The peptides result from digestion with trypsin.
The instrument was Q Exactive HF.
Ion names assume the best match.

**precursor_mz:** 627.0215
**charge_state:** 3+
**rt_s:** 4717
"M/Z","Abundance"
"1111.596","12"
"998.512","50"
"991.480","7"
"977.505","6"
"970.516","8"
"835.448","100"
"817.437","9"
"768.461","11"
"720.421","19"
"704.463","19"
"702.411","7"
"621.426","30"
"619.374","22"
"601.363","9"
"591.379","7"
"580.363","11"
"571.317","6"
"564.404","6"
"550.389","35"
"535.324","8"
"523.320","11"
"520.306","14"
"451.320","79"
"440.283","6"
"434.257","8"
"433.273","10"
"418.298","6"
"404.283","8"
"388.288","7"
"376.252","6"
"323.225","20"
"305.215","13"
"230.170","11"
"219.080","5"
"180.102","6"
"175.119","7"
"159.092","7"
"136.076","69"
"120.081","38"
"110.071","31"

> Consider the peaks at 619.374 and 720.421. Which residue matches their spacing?
A gap of 101.047 fits threonine (T), residue mass 101.048.

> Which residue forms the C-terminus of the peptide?
Residue: lysine (K).

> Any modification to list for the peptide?
Yes. To be listed: a TMTpro tag on the N-terminus, oxidation on M8 and a TMTpro tag on K11.

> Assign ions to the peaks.
136.076 Imm-Y
219.080 int. M[+15.9949]A
305.215 cleaved tag
433.273 b1+
451.320 y1+
520.306 b2+
550.389 y2+
571.317 y7-H2O++
591.379 a3+
601.363 b3-H2O+
619.374 b3+
621.426 y3+
702.411 b4-H2O+
704.463 y4-CH4SO+
720.421 b4+
768.461 y4+
817.437 b5-H2O+
835.448 b5+
970.516 a6+
998.512 b6+
1111.596 b7+

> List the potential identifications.
[+304.2071]-QSVTDYLM[+15.9949]AVK[+304.2071]
Posterior probability: 0.99

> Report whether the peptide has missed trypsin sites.
No, none.

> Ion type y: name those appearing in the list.
y1, y2, y3 and y4.

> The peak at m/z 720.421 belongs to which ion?
You are looking at b4+ at m/z 720.421, which corresponds to the first 4 residues (QSVT), charge 1+.

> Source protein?
Myotubularin related protein 7 (Mtmr7, A0A8I6GGY0), residues 539 to 549.